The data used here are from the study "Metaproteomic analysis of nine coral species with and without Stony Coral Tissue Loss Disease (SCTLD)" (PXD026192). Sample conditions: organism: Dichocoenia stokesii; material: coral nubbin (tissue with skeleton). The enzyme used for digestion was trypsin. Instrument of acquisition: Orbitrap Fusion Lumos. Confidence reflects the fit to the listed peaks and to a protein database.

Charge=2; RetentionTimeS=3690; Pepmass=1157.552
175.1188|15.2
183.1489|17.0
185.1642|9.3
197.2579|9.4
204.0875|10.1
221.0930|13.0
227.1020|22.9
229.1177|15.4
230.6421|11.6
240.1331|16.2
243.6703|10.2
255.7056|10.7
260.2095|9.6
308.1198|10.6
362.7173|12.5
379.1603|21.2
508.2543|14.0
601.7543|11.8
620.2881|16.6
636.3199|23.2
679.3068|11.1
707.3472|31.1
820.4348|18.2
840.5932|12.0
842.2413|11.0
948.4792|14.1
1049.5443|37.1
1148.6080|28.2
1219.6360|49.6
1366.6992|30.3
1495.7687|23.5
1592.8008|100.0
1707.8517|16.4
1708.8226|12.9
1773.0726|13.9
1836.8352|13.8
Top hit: ASYGVEDPEFAVTQLAQTTMR
ID confidence: confident
Modified residues: none
Molecular formula: C100H156N26O35S
Theoretical neutral mass: 2313.0947 Da
Cleavages seen: 14 of 20
Neutral mass: 2313.089 Da
Residues the ladder does not order: A1-G4, V5-E6, T18-M20
Fragment annotation:
* 175.1188 = y1
* 508.2543 = y4
* 636.3199 = y5
* 707.3472 = y6
* 820.4348 = y7
* 948.4792 = y8
* 1049.5443 = y9
* 1148.6080 = y10
* 1219.6360 = y11
* 1366.6992 = y12
* 1495.7687 = y13
* 1592.8008 = y14
* 1707.8517 = y15
* 379.1603 = b4
* 221.0930 = int YG
* 227.1020 = int PE
* 229.1177 = int VE